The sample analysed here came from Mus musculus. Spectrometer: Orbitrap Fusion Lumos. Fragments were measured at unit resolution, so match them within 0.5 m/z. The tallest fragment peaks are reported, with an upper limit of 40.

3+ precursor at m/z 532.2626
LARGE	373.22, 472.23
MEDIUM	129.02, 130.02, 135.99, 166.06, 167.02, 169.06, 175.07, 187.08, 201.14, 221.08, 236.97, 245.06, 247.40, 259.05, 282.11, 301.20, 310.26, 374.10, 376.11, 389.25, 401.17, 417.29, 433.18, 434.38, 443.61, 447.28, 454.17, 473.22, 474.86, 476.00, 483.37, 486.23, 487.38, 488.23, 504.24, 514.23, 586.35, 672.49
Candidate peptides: none found
Measured neutral mass: 1593.766 Da